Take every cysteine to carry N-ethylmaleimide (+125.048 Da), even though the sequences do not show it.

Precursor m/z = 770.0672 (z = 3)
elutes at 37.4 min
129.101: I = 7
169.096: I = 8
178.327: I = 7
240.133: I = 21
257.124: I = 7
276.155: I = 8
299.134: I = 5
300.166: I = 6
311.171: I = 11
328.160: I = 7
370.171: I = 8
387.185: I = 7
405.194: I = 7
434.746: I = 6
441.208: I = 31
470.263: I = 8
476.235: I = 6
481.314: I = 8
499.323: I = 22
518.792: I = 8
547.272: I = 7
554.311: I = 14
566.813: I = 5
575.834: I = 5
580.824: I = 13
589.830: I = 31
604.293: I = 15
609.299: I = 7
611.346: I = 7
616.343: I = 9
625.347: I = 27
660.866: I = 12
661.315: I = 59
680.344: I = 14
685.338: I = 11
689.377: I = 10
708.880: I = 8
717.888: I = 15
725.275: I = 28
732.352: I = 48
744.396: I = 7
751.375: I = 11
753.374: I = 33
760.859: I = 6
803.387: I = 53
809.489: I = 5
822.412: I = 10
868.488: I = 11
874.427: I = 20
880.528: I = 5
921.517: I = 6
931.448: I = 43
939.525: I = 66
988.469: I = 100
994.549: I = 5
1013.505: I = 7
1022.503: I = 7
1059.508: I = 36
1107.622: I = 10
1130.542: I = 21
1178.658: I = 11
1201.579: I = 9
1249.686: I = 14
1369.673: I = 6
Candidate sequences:
1. KLASVPSGGAAPAAAAGGAAAGGAAEEK [confident]
Calculated monoisotopic mass: 2307.1819 Da | Backbone bonds with an ion: 18 of 27 | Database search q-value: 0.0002 | Order not fixed by the main ion series: K1-V5, P6-A10, E27-K28
Peak assignments:
129.101: I = 7 [y1-H2O]
169.096: I = 8 [int(AP)]
178.327: I = 7 [n/a]
240.133: I = 21 [int(AAP)]
257.124: I = 7 [int(GGAA)]
276.155: I = 8 [y2]
299.134: I = 5 [int(PSGG)]
300.166: I = 6 [n/a]
311.171: I = 11 [int(AAPA)]
328.160: I = 7 [n/a]
370.171: I = 8 [int(PSGGA)]
387.185: I = 7 [y3-H2O]
405.194: I = 7 [y3]
434.746: I = 6 [b10++]
441.208: I = 31 [int(PSGGAA)]
470.263: I = 8 [b11++]
476.235: I = 6 [y4]
481.314: I = 8 [b5-H2O]
499.323: I = 22 [b5]
518.792: I = 8 [b12++]
547.272: I = 7 [y5]
554.311: I = 14 [b13++]
566.813: I = 5 [n/a]
575.834: I = 5 [n/a]
580.824: I = 13 [b14-H2O++]
589.830: I = 31 [b14++]
604.293: I = 15 [y6]
609.299: I = 7 [n/a]
611.346: I = 7 [n/a]
616.343: I = 9 [b15-H2O++]
625.347: I = 27 [b15++]
660.866: I = 12 [b16++]
661.315: I = 59 [y7]
680.344: I = 14 [n/a]
685.338: I = 11 [y17++]
689.377: I = 10 [b17++]
708.880: I = 8 [b18-H2O++]
717.888: I = 15 [b18++]
725.275: I = 28 [n/a]
732.352: I = 48 [y8]
744.396: I = 7 [b19-H2O++]
751.375: I = 11 [n/a]
753.374: I = 33 [n/a]
760.859: I = 6 [n/a]
803.387: I = 53 [y9]
809.489: I = 5 [n/a]
822.412: I = 10 [n/a]
868.488: I = 11 [b10]
874.427: I = 20 [y10]
880.528: I = 5 [n/a]
921.517: I = 6 [b11-H2O]
931.448: I = 43 [y11]
939.525: I = 66 [b11]
988.469: I = 100 [y12]
994.549: I = 5 [n/a]
1013.505: I = 7 [n/a]
1022.503: I = 7 [n/a]
1059.508: I = 36 [y13]
1107.622: I = 10 [b13]
1130.542: I = 21 [y14]
1178.658: I = 11 [b14]
1201.579: I = 9 [y15]
1249.686: I = 14 [b15]
1369.673: I = 6 [y17]

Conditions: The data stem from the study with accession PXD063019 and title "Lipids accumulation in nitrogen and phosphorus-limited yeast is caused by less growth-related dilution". Species in the dataset: Yarrowia lipolytica and Rhodotorula toruloides. The sample: strain: IFO0880; material: cells; method: label-free data-dependent acquisition, Orbitrap Fusion Lumos. Digestion protease: trypsin. Spectra were acquired by HCD fragmentation.